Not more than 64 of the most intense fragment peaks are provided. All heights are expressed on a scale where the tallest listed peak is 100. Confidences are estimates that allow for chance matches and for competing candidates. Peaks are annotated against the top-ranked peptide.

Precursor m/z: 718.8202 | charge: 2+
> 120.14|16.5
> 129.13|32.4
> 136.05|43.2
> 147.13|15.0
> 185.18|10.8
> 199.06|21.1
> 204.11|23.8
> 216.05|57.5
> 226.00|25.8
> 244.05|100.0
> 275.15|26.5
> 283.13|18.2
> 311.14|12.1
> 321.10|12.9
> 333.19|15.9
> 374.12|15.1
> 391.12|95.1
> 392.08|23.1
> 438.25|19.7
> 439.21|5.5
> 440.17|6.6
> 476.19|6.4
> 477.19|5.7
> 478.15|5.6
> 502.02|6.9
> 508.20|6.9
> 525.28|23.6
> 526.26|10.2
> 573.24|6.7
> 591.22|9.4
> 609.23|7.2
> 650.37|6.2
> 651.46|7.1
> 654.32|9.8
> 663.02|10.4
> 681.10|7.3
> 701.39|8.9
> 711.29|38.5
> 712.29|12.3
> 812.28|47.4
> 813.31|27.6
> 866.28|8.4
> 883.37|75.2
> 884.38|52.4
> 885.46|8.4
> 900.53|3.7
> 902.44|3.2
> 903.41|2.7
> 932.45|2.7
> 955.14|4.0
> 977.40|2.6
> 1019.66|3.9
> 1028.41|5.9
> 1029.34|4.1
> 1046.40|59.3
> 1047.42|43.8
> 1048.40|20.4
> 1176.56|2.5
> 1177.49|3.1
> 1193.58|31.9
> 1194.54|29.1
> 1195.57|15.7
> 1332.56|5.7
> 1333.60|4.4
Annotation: 147.13 = y1+ | 204.11 = y2+ | 275.15 = y3+ | 438.25 = y4+ | 525.28 = y5+ | 654.32 = y6+ | 711.29 = y7+ | 812.28 = y8+ | 883.37 = y9+ | 1046.40 = y10+ | 1193.58 = y11+ | 244.05 = b2+ | 391.12 = b3+ | 129.13 = y1-H2O+ | 508.20 = y5-NH3+ | 866.28 = y9-NH3+ | 1028.41 = y10-H2O+ | 1176.56 = y11-NH3+ | 226.00 = b2-H2O+ | 374.12 = b3-NH3+ | 216.05 = a2+ | 120.14 = F immonium | 136.05 = Y immonium | 392.08 = b3+ isotope | 439.21 = y4+ isotope | 526.26 = y5+ isotope | 712.29 = y7+ isotope | 813.31 = y8+ isotope | 884.38 = y9+ isotope | 1047.42 = y10+ isotope | 1194.54 = y11+ isotope
Peptide call: NEFYATGESYAGK - 0.99
Modified residues: none | Monoisotopic mass: 1435.6256 Da | Backbone bonds with an ion: 11 of 12 | Protein's organism: Xenopus laevis | Measured neutral mass: 1435.626 Da

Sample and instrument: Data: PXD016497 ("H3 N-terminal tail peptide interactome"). Biological source: Xenopus laevis. The sample: material: egg extract; extract: biotinylated H3.3 N-terminal tail peptide pull-down, streptavidin beads. The protease used was trypsin. The spectra come from Orbitrap Fusion, and fragmentation was by HCD. Fragments were measured at unit resolution, so match them within 0.5 m/z.